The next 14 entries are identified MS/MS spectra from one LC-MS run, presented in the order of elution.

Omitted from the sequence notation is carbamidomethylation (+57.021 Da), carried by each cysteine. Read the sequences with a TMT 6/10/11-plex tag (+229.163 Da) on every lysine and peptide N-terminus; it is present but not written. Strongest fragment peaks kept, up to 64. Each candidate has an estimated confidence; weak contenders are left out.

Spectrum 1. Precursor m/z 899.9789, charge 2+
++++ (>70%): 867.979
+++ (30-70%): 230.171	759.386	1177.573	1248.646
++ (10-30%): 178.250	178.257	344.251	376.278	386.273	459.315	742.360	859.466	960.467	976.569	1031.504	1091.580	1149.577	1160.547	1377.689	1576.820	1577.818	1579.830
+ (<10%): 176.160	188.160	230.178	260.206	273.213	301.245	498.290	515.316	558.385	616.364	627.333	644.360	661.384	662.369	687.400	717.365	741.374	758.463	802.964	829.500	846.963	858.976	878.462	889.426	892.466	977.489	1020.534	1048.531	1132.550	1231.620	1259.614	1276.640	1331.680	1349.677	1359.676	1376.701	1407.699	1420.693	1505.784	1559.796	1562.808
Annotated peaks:
m/z 867.98: prec-CH4SO++
m/z 759.39: b4+
m/z 230.17: intact tag
m/z 1248.65: a9+
m/z 1177.57: b8+
m/z 742.36: b4-NH3+
m/z 976.57: y7-CH4SO+
m/z 459.32: y2-CH4SO+
m/z 1149.58: a8+
m/z 376.28: y1+
m/z 1160.55: b8-NH3+
m/z 960.47: b6-NH3+
m/z 1031.50: b7-NH3+
m/z 386.27: b1+
m/z 644.36: b3+
m/z 558.39: y3-CH4SO+
m/z 1359.68: b10-CH4SO+
m/z 758.46: y5-CH4SO+
m/z 829.50: y6-CH4SO+
m/z 1349.68: y10-CH4SO+
m/z 616.36: a3+
m/z 889.43: b5-NH3+
m/z 1048.53: b7+
m/z 515.32: b2+
m/z 1259.61: b9-NH3+
m/z 498.29: b2-NH3+
m/z 1020.53: a7+
m/z 1276.64: b9+
m/z 977.49: b6+
m/z 627.33: b3-NH3+
m/z 741.37: b4-H2O+
Possible sequences:
* REEDFAAEVM(ox)K	0.99
Calculated monoisotopic mass: 1797.9337 Da; Intensity explained: 64%; Cleavages seen: 9 of 10; Source protein: Elongation factor Ts (tsf, B8FRG4); Location: 203-213

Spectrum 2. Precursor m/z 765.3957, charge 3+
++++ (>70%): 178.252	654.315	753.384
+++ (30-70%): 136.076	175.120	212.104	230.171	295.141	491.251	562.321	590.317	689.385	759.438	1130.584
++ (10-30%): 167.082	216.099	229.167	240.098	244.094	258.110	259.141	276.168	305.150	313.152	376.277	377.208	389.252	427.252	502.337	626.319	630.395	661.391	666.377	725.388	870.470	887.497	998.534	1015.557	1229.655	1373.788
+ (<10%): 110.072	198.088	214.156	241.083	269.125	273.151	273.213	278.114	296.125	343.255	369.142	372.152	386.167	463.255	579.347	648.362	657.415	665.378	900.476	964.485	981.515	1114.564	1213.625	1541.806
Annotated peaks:
m/z 753.38: b4+
m/z 654.32: b3+
m/z 689.39: b4-CH4SO+
m/z 230.17: intact tag
m/z 491.25: b2+
m/z 1130.58: y9+
m/z 212.10: internal-PN
m/z 590.32: b3-CH4SO+
m/z 136.08: imm. Y
m/z 295.14: internal-PNT-H2O
m/z 175.12: y1+
m/z 759.44: y6+
m/z 389.25: y3+
m/z 427.25: b2-CH4SO+
m/z 313.15: internal-PNT
m/z 1015.56: y8+
m/z 626.32: a3+
m/z 630.40: y5+
m/z 887.50: y7+
m/z 998.53: y8-NH3+
m/z 276.17: y2+
m/z 725.39: a4+
m/z 502.34: y4+
m/z 258.11: internal-QE
m/z 244.09: internal-DQ
m/z 377.21: b1+
m/z 240.10: internal-QE-H2O
m/z 870.47: y7-NH3+
m/z 1229.66: y10+
m/z 216.10: internal-NT
m/z 259.14: y2-NH3+
m/z 1541.81: y13+
m/z 964.49: b6+
m/z 900.48: b6-CH4SO+
m/z 372.15: internal-DQQ
m/z 463.26: a2+
m/z 278.11: internal-NY
m/z 386.17: internal-QQE
m/z 198.09: internal-NT-H2O
Possible sequences:
* M(ox)NYVPNTVDQQEQILTR	0.99
Calculated monoisotopic mass: 2293.1575 Da; Intensity explained: 75%; Cleavages seen: 15 of 16; Source protein: Probable glycine dehydrogenase (decarboxylating) subunit 1 (gcvPA, B8FT31); Location: 1-17

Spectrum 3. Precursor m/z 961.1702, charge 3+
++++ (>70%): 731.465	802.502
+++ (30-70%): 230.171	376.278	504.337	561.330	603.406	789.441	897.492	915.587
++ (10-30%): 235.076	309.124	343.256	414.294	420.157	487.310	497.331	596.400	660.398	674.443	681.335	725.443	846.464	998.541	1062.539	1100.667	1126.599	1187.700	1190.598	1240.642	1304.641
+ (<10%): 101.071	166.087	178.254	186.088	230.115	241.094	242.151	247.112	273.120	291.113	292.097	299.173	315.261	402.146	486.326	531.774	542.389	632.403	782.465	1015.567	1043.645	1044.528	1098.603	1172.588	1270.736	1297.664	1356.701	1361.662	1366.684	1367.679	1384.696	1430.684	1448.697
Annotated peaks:
m/z 802.50: y6+
m/z 731.47: y5+
m/z 504.34: y2+
m/z 376.28: y1+
m/z 897.49: b7-CH4SO+
m/z 230.17: intact tag
m/z 603.41: y3+
m/z 789.44: b5+
m/z 915.59: y7+
m/z 561.33: b3+
m/z 660.40: b4+
m/z 725.44: b5-CH4SO+
m/z 414.29: b2+
m/z 1062.54: b8+
m/z 674.44: y4+
m/z 1190.60: b9+
m/z 343.26: b1+
m/z 497.33: b3-CH4SO+
m/z 235.08: internal-M(ox)S
m/z 596.40: b4-CH4SO+
m/z 1187.70: y10+
m/z 1100.67: y9+
m/z 1240.64: b10-CH4SO+
m/z 1126.60: b9-CH4SO+
m/z 487.31: y2-NH3+
m/z 846.46: b6+
m/z 998.54: b8-CH4SO+
m/z 420.16: internal-M(ox)SGQ
m/z 1304.64: b10+
m/z 1270.74: y11-CH4SO+
m/z 315.26: a1+
m/z 273.12: internal-SGQ
m/z 1384.70: b12-CH4SO+
m/z 632.40: a4+
m/z 1448.70: b12+
m/z 782.47: b6-CH4SO+
m/z 1043.65: y8+
m/z 1044.53: b8-H2O+
m/z 186.09: internal-GQ
m/z 1430.68: b12-H2O+
m/z 247.11: internal-M(ox)V
m/z 1297.66: b11-CH4SO+
m/z 299.17: internal-GQI
m/z 1361.66: b11+
m/z 486.33: y2-H2O+
m/z 101.07: imm. Q
m/z 230.12: internal-TQ
m/z 292.10: internal-M(ox)SG
m/z 1172.59: b9-H2O+
m/z 242.15: internal-QI
Possible sequences:
* LAM(ox)VEGDTQNGSVM(ox)SGQIAGAVQK	0.99
Calculated monoisotopic mass: 2880.4727 Da; Intensity explained: 91%; Cleavages seen: 21 of 23; Source protein: Probable nitronate monooxygenase (Dhaf_3819, B8FRS5); Location: 264-287

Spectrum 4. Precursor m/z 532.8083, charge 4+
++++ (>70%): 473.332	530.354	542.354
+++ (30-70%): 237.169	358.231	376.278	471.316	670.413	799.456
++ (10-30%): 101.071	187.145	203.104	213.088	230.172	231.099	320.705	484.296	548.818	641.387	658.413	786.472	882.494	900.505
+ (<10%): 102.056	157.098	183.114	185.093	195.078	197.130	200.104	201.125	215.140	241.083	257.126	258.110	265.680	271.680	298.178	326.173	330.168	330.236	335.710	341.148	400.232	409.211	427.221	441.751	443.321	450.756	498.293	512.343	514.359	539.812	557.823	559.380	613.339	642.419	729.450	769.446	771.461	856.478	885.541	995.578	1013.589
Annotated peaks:
m/z 530.35: y3+
m/z 542.35: b3+
m/z 473.33: y2+
m/z 471.32: b2+
m/z 376.28: y1+
m/z 670.41: b4+
m/z 358.23: b1+
m/z 237.17: y2++
m/z 799.46: b5+
m/z 231.10: internal-ET
m/z 900.51: b6+
m/z 786.47: y6+
m/z 882.49: b6-H2O+
m/z 641.39: y4-NH3+
m/z 230.17: intact tag
m/z 101.07: imm. Q
m/z 658.41: y4+
m/z 213.09: internal-ET-H2O
m/z 187.15: internal-TI-CO
m/z 203.10: internal-ET-CO
m/z 729.45: y5+
m/z 197.13: internal-TI-H2O
m/z 215.14: internal-TI
m/z 102.06: imm. E
m/z 200.10: internal-AQ
m/z 443.32: a2+
m/z 885.54: y7+
m/z 330.24: a1+
m/z 771.46: a5+
m/z 258.11: internal-QE
m/z 1013.59: b7+
m/z 514.36: a3+
m/z 265.68: y3++
m/z 769.45: y6-NH3+
m/z 995.58: b7-H2O+
m/z 642.42: a4+
m/z 330.17: internal-TEV
m/z 157.10: internal-VG
m/z 257.13: internal-GAQ
m/z 512.34: y3-H2O+
Possible sequences:
* QLAQETITEVGAQGPK	0.99
Calculated monoisotopic mass: 2127.1941 Da; Intensity explained: 84%; Cleavages seen: 14 of 15; Source protein: GatB/YqeY domain-containing protein (Dhaf_4291, B8FUM6); Location: 103-118

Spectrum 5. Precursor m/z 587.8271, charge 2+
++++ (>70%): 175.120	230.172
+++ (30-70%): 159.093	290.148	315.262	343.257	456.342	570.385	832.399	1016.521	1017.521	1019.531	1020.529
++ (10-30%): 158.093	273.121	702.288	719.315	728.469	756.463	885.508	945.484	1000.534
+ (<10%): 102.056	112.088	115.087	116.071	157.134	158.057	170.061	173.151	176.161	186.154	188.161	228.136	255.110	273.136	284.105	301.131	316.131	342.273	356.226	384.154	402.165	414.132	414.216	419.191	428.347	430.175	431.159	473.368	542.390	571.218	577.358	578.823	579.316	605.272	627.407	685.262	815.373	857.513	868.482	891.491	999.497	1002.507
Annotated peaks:
m/z 175.12: y1+
m/z 230.17: intact tag
m/z 570.39: b3+
m/z 290.15: y2+
m/z 343.26: b1+
m/z 159.09: imm. W
m/z 832.40: y6+
m/z 315.26: a1+
m/z 456.34: b2+
m/z 756.46: b4+
m/z 728.47: a4+
m/z 885.51: b5+
m/z 1000.53: b6+
m/z 158.09: y1-NH3+
m/z 273.12: y2-NH3+
m/z 719.32: y5+
m/z 702.29: y5-NH3+
m/z 605.27: y4+
m/z 542.39: a3+
m/z 228.14: internal-LN
m/z 273.14: internal-NW-CO
m/z 301.13: internal-NW
m/z 857.51: a5+
m/z 112.09: imm. R-NH3
m/z 102.06: imm. E
m/z 419.19: y3+
m/z 402.17: y3-NH3+
m/z 316.13: internal-WE
m/z 428.35: a2+
m/z 579.32: prec-NH3++
m/z 430.18: internal-NWE
m/z 414.22: internal-LNW
m/z 815.37: y6-NH3+
m/z 431.16: internal-WED
m/z 868.48: b5-NH3+
m/z 578.82: prec-H2O++
Possible sequences:
* ILNWEDR	0.99
Calculated monoisotopic mass: 1173.6345 Da; Intensity explained: 72%; Cleavages seen: 6 of 6; Source protein: Beta-ketoacyl-[acyl-carrier-protein] synthase III (fabH, B8FRS6); Location: 146-152

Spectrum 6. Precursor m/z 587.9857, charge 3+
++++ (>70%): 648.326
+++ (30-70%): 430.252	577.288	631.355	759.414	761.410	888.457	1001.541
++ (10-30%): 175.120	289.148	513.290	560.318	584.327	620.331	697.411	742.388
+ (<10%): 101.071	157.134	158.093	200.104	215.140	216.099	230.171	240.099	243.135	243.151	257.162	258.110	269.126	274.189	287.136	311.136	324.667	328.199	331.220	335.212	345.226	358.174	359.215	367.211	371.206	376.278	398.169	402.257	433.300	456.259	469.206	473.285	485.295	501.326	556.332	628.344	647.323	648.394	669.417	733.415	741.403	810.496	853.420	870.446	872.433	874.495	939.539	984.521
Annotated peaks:
m/z 648.33: b4+
m/z 577.29: b3+
m/z 761.41: b5+
m/z 888.46: y8+
m/z 430.25: b2+
m/z 631.36: y6+
m/z 759.41: y7+
m/z 1001.54: y9+
m/z 560.32: y5+
m/z 175.12: y1+
m/z 584.33: y11-H2O++
m/z 620.33: a4+
m/z 697.41: b5-CH4SO+
m/z 513.29: b3-CH4SO+
m/z 742.39: y7-NH3+
m/z 240.10: internal-EQ-H2O
m/z 733.42: a5+
m/z 345.23: y3+
m/z 870.45: y8-H2O+
m/z 287.14: internal-QAS
m/z 359.22: b1+
m/z 874.50: b6+
m/z 243.14: internal-IE
m/z 230.17: intact tag
m/z 473.29: y4+
m/z 216.10: internal-SQ
m/z 215.14: internal-IE-CO
m/z 274.19: y2+
m/z 810.50: b6-CH4SO+
m/z 101.07: imm. Q
m/z 158.09: y1-NH3+
m/z 257.16: y2-NH3+
m/z 358.17: internal-ASQA
m/z 456.26: y4-NH3+
m/z 328.20: y3-NH3+
m/z 741.40: y7-H2O+
m/z 258.11: internal-EQ
m/z 984.52: y9-NH3+
m/z 269.13: internal-QAS-H2O
m/z 200.10: internal-QA
m/z 331.22: a1+
m/z 371.21: y7-H2O++
m/z 939.54: b7-CH4SO+
m/z 402.26: a2+
Possible sequences:
* EAM(ox)AIIEQASQAVR	0.99
Calculated monoisotopic mass: 1760.9294 Da; Intensity explained: 87%; Cleavages seen: 13 of 13; Source protein: Metal dependent phosphohydrolase (Dhaf_3058, B8G020); Location: 73-86

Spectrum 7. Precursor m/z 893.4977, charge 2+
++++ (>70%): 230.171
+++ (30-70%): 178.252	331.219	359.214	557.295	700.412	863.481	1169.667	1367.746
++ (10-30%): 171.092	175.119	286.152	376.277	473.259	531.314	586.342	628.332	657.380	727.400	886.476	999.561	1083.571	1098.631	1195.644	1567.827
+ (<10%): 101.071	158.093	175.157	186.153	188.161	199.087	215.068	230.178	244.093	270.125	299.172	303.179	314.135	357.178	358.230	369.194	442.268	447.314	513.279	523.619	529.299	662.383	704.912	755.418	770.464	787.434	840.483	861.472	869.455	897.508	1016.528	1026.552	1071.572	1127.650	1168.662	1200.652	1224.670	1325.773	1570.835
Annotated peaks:
m/z 230.17: intact tag
m/z 473.26: b2+
m/z 657.38: b4+
m/z 376.28: y1+
m/z 586.34: b3+
m/z 358.23: b1+
m/z 770.46: b5+
m/z 1016.53: y6+
m/z 869.46: y5+
m/z 1200.65: y8+
m/z 101.07: imm. Q
m/z 755.42: y4+
Possible sequences:
* QDIALFNSYEK	0.90
Calculated monoisotopic mass: 1784.9714 Da; Intensity explained: 21%; Cleavages seen: 8 of 10; Source protein: Abortive phage infection protein C-terminal domain-containing protein (Dhaf_2826, B8FXD1); Location: 186-196

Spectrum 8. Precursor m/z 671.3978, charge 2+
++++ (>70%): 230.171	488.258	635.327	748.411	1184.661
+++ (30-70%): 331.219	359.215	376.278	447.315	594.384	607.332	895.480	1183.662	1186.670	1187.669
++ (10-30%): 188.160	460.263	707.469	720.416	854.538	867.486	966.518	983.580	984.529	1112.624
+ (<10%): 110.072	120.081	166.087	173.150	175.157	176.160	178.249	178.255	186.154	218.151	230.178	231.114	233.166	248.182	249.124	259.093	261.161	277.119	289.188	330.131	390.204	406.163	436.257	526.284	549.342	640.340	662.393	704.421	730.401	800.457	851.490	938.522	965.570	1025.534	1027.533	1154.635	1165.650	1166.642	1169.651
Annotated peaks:
m/z 230.17: intact tag
m/z 635.33: b3+
m/z 488.26: b2+
m/z 748.41: b4+
m/z 895.48: b5+
m/z 594.38: y3+
m/z 447.32: y2+
m/z 359.22: b1+
m/z 376.28: y1+
m/z 607.33: a3+
m/z 331.22: a1+
m/z 707.47: y4+
m/z 460.26: a2+
m/z 854.54: y5+
m/z 966.52: b6+
m/z 720.42: a4+
m/z 983.58: y6+
m/z 867.49: a5+
m/z 120.08: imm. F
m/z 662.39: prec-H2O++
m/z 277.12: internal-EF
m/z 965.57: y6-H2O+
m/z 938.52: a6+
m/z 390.20: internal-EFL
m/z 249.12: internal-EF-CO
m/z 233.17: internal-FL-CO
m/z 261.16: internal-FL
m/z 730.40: b4-H2O+
Possible sequences:
* EEFLFAK	0.99
Calculated monoisotopic mass: 1340.7746 Da; Intensity explained: 73%; Cleavages seen: 6 of 6; Source protein: Agmatinase (Dhaf_0178, B8FZG3); Location: 176-182

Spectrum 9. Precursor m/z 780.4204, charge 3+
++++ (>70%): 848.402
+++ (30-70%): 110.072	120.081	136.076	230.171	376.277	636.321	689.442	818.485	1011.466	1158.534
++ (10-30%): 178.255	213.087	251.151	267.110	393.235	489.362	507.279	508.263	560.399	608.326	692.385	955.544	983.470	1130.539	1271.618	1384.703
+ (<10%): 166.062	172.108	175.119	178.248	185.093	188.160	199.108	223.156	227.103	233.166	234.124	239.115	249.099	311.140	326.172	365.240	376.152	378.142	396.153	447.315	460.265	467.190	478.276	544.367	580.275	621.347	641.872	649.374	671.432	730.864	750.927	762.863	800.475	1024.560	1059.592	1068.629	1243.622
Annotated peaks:
m/z 848.40: b5+
m/z 1011.47: b6+
m/z 110.07: imm. H
m/z 1158.53: b7+
m/z 818.49: y5+
m/z 230.17: intact tag
m/z 636.32: b3+
m/z 376.28: y1+
m/z 136.08: imm. Y
m/z 689.44: y4+
m/z 120.08: imm. F
m/z 560.40: y3+
m/z 955.54: y6+
m/z 1271.62: b8+
m/z 489.36: y2+
m/z 1130.54: a7+
m/z 267.11: internal-HE
m/z 608.33: a3+
m/z 507.28: b2+
m/z 213.09: internal-PD
m/z 1384.70: b9+
m/z 983.47: a6+
m/z 251.15: internal-LH
m/z 393.24: b1+
m/z 1068.63: y7+
m/z 239.12: internal-HE-CO
m/z 478.28: y6++
m/z 378.14: internal-HEE-H2O
m/z 227.10: internal-EP
m/z 365.24: a1+
m/z 800.48: y5-H2O+
m/z 249.10: internal-HE-H2O
m/z 396.15: internal-HEE
m/z 671.43: y4-H2O+
m/z 467.19: internal-HEEA
m/z 1243.62: a8+
m/z 376.15: internal-PDY
m/z 223.16: internal-LH-CO
m/z 199.11: internal-EP-CO
m/z 185.09: internal-PD-CO
m/z 311.14: internal-YF
Possible sequences:
* YNEPDYFLLHEEALK	0.99
Calculated monoisotopic mass: 2338.2251 Da; Intensity explained: 87%; Cleavages seen: 13 of 14; Source protein: Prevent-host-death family protein (Dhaf_1929, B8FR54); Location: 39-53

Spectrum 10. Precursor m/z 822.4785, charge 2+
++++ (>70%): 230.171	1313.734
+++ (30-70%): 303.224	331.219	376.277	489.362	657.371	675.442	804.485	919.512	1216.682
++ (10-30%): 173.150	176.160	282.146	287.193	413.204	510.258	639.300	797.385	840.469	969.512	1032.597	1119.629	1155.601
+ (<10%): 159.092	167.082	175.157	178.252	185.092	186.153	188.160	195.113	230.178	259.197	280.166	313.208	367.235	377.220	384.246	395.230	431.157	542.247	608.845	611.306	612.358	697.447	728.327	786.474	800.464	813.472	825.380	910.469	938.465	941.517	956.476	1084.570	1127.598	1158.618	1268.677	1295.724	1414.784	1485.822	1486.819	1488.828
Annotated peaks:
m/z 230.17: intact tag
m/z 1313.73: y9+
m/z 331.22: b1+
m/z 657.37: y9++
m/z 376.28: y1+
m/z 303.22: a1+
m/z 804.49: y4+
m/z 489.36: y2+
m/z 1216.68: y8+
m/z 675.44: y3+
m/z 919.51: y5+
m/z 510.26: internal-PPSID
m/z 1119.63: y7+
m/z 1032.60: y6+
m/z 1155.60: b8+
m/z 413.20: internal-PSID
m/z 639.30: internal-PPSIDE
m/z 840.47: b6+
m/z 969.51: b7+
m/z 282.15: internal-PPS
m/z 185.09: internal-PS
m/z 159.09: imm. W
m/z 395.23: internal-PPSI
m/z 608.85: y8++
m/z 786.47: y4-H2O+
m/z 612.36: b4+
m/z 542.25: internal-PSIDE
m/z 1295.72: y9-H2O+
m/z 1127.60: a8+
m/z 195.11: internal-PP
m/z 1268.68: b9+
m/z 167.08: internal-PS-H2O
m/z 728.33: internal-PSIDEW
m/z 941.52: a7+
m/z 813.47: prec-H2O++
m/z 431.16: internal-DEW
Possible sequences:
* TPPSIDEWLK	0.99
Calculated monoisotopic mass: 1642.9336 Da; Intensity explained: 79%; Cleavages seen: 9 of 9; Source protein: Molybdopterin converting factor, subunit 2 (Dhaf_0984, B8FYF7); Location: 9-18

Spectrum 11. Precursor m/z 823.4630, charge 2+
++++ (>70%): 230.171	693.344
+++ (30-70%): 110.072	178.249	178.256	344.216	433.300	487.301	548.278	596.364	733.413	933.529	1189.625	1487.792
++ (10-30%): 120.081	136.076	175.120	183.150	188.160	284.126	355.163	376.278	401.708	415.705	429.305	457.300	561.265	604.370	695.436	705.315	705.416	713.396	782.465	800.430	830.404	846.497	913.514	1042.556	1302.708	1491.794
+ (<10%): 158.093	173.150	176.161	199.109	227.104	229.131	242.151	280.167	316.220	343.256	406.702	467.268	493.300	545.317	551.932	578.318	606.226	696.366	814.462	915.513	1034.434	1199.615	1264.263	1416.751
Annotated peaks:
m/z 230.17: intact tag
m/z 344.22: b1+
m/z 733.41: b4+
m/z 933.53: b6+
m/z 1189.63: y11+
m/z 487.30: y5+
m/z 457.30: b2+
m/z 120.08: imm. F
m/z 846.50: b5+
m/z 913.51: y9+
m/z 175.12: y1+
m/z 1302.71: y12+
m/z 604.37: b3+
m/z 800.43: y8+
m/z 1042.56: y10+
m/z 284.13: internal-PEG
m/z 713.40: y7+
m/z 429.31: a2+
m/z 705.42: a4+
m/z 355.16: internal-PEGA
m/z 915.51: b6-H2O+
m/z 229.13: y2-NH3+
m/z 158.09: y1-NH3+
m/z 242.15: internal-GAL
m/z 1199.62: b9-NH3+
m/z 814.46: prec-H2O++
m/z 316.22: a1+
m/z 696.37: y7-NH3+
Possible sequences:
* NIFELSPEGALAR	0.99
Calculated monoisotopic mass: 1644.9038 Da; Intensity explained: 50%; Cleavages seen: 8 of 12; Source protein: PAS modulated sigma54 specific transcriptional regulator, Fis family (Dhaf_2971, B8FYS1); Location: 62-74

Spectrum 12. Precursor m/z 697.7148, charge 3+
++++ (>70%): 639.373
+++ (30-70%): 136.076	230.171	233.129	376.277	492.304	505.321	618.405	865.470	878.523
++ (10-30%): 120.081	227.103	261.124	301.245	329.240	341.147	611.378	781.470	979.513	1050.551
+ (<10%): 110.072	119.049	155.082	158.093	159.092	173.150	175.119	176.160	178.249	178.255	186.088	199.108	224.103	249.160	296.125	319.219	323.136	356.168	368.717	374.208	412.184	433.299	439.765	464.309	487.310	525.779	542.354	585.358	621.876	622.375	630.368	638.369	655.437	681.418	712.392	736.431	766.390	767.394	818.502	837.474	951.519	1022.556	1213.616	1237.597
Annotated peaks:
m/z 639.37: b3+
m/z 878.52: y5+
m/z 136.08: imm. Y
m/z 230.17: intact tag
m/z 505.32: y2+
m/z 492.30: b2+
m/z 865.47: b5+
m/z 618.41: y3+
m/z 376.28: y1+
m/z 233.13: internal-YP-CO
m/z 329.24: b1+
m/z 979.51: b6+
m/z 1050.55: b7+
m/z 261.12: internal-YP
m/z 341.15: internal-PEN
m/z 781.47: y4+
m/z 611.38: a3+
m/z 227.10: internal-PE
m/z 301.25: a1+
m/z 120.08: imm. F
m/z 837.47: a5+
m/z 1022.56: a7+
m/z 464.31: a2+
m/z 412.18: internal-PENA
m/z 487.31: y2-H2O+
m/z 439.77: y5++
m/z 951.52: a6+
m/z 199.11: internal-PE-CO
m/z 158.09: internal-NA-CO
m/z 186.09: internal-NA
m/z 1213.62: b8+
m/z 374.21: internal-PYI
m/z 323.14: internal-PEN-H2O
m/z 736.43: b4+
Possible sequences:
* VYFPENAYPYIEK	0.99
Calculated monoisotopic mass: 2090.1130 Da; Intensity explained: 89%; Cleavages seen: 12 of 12; Source protein: Uroporphyrinogen decarboxylase (URO-D) (Dhaf_0196, B8FZI1); Location: 80-92

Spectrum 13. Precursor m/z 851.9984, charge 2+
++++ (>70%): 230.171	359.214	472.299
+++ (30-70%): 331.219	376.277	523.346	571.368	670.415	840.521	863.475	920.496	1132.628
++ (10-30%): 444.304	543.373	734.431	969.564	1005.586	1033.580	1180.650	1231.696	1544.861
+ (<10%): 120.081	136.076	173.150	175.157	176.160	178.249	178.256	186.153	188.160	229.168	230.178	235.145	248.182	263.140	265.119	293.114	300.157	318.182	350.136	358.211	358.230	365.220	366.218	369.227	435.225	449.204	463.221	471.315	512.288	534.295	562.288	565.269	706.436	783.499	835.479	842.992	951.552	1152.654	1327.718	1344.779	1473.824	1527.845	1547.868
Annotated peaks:
m/z 359.21: b1+
m/z 472.30: b2+
m/z 230.17: intact tag
m/z 571.37: b3+
m/z 920.50: b6+
m/z 670.42: y3+
m/z 376.28: y1+
m/z 523.35: y2+
m/z 863.48: b5+
m/z 331.22: a1+
m/z 1132.63: y7+
m/z 840.52: y5+
m/z 444.30: a2+
m/z 734.43: b4+
m/z 1033.58: b7+
m/z 969.56: y6+
m/z 1231.70: y8+
m/z 1005.59: a7+
m/z 543.37: a3+
m/z 1180.65: b8+
m/z 706.44: a4+
m/z 350.14: internal-YEG
m/z 835.48: a5+
m/z 1344.78: y9+
m/z 783.50: y4+
m/z 120.08: imm. F
m/z 293.11: internal-YE
m/z 136.08: imm. Y
m/z 951.55: y6-H2O+
m/z 1152.65: a8+
m/z 263.14: internal-VY
m/z 1327.72: b9+
m/z 300.16: internal-EGI
m/z 318.18: internal-GIF
m/z 463.22: internal-YEGI
m/z 449.20: internal-VYEG
m/z 842.99: prec-H2O++
m/z 265.12: internal-YE-CO
m/z 235.15: internal-VY-CO
Possible sequences:
* EIVYEGIFFK	0.99
Calculated monoisotopic mass: 1701.9747 Da; Intensity explained: 90%; Cleavages seen: 9 of 9; Source protein: UspA domain protein (Dhaf_1164, B8G108); Location: 173-182

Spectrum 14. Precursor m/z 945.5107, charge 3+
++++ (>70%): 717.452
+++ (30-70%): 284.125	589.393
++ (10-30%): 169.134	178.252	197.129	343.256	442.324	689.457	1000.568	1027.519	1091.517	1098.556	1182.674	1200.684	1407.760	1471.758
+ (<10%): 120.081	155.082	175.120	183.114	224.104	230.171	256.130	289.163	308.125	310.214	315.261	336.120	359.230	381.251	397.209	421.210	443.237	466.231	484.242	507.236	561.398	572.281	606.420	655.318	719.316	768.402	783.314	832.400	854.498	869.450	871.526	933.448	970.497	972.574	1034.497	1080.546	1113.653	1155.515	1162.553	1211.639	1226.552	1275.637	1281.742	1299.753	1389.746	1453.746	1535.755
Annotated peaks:
m/z 717.45: b4+
m/z 284.13: internal-PGE
m/z 589.39: b3+
m/z 1000.57: b7+
m/z 197.13: internal-VP
m/z 442.32: b2+
m/z 169.13: internal-VP-CO
m/z 689.46: a4+
m/z 1182.67: b9-H2O+
m/z 343.26: b1+
m/z 1091.52: y10-CH4SO+
m/z 1471.76: y14-CH4SO+
m/z 1200.68: b9+
m/z 871.53: b6+
m/z 1162.55: y11-CH4SO+
m/z 155.08: internal-PG
m/z 310.21: internal-PVI
m/z 1113.65: b8+
m/z 230.17: intact tag
m/z 1299.75: b10+
m/z 1275.64: y12-CH4SO+
m/z 1155.52: y10+
m/z 719.32: y6-CH4SO+
m/z 1281.74: b10-H2O+
m/z 315.26: a1+
m/z 443.24: y4-CH4SO+
m/z 933.45: y8-CH4SO+
m/z 972.57: a7+
m/z 397.21: internal-PGEI
m/z 381.25: internal-PVIA
m/z 1034.50: y9-CH4SO+
m/z 561.40: a3+
m/z 120.08: imm. F
m/z 783.31: y6+
m/z 832.40: y7-CH4SO+
m/z 1535.76: y14+
m/z 572.28: y5-CH4SO+
m/z 507.24: y4+
m/z 1226.55: y11+
m/z 175.12: y1+
m/z 484.24: internal-PGEIS
m/z 854.50: b6-NH3+
m/z 289.16: y2+
Possible sequences:
* IVFQPGEISVPVIAGTTIM(ox)EAM(ox)NR	0.99
Calculated monoisotopic mass: 2833.4921 Da; Intensity explained: 78%; Cleavages seen: 15 of 23; Source protein: Ferredoxin (Dhaf_3879, B8FSA7); Location: 6-29

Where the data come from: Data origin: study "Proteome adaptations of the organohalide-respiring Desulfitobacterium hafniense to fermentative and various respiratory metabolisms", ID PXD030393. Species: Desulfitobacterium hafniense DCB-2. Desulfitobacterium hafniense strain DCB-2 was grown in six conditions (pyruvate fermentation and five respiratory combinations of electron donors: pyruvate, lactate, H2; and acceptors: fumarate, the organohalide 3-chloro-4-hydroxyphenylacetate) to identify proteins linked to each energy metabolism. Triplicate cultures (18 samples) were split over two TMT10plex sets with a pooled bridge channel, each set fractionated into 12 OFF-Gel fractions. Conditions of this sample: strain: DCB-2; material: cells; extract: OFF-Gel peptide fraction; fraction: 02. Digestion protease: trypsin. The peptide ions were fragmented by HCD; the mass spectrometer was Orbitrap Fusion Lumos.